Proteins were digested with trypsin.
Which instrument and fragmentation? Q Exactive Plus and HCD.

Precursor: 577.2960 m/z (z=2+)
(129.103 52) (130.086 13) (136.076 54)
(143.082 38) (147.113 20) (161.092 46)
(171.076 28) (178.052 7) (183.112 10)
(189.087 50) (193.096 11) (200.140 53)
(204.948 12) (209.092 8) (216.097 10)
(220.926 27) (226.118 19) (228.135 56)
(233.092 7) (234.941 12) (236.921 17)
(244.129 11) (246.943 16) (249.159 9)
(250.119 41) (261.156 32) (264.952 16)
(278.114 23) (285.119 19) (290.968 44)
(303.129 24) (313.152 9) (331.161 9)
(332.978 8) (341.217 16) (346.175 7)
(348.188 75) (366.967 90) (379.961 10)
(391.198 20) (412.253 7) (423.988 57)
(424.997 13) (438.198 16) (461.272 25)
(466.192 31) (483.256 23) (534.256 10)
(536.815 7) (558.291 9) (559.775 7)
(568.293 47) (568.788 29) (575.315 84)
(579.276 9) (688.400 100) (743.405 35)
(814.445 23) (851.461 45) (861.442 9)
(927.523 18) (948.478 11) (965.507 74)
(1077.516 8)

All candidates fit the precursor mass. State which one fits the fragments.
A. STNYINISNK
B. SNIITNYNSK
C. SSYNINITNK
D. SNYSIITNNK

Choice A, STNYINISNK. b and y ions matched to peaks: 13 for A, 3 for B, 2 for C and 2 for D.

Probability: 0.99
Assignments: {"y1-H2O": 129.103, "y1-NH3": 130.086, "Y immonium": 136.076, "y1": 147.113, "a2": 161.092, "b2-H2O": 171.076, "b2": 189.087, "internal IN-CO": 200.140, "internal TN": 216.097, "internal IN": 228.135, "y2-NH3": 244.129, "internal NY-CO": 250.119, "y2": 261.156, "internal NY": 278.114, "b3-H2O": 285.119, "b3": 303.129, "y3-NH3": 331.161, "internal INI": 341.217, "y3": 348.188, "internal NYI": 391.198, "a4": 438.198, "y4": 461.272, "b4": 466.192, "y8++": 483.256, "y5-NH3": 558.291, "prec-H2O++": 568.293, "prec-NH3++": 568.788, "y5": 575.315, "b5": 579.276, "y6": 688.400, "y7": 851.461, "y8-NH3": 948.478, "y8": 965.507}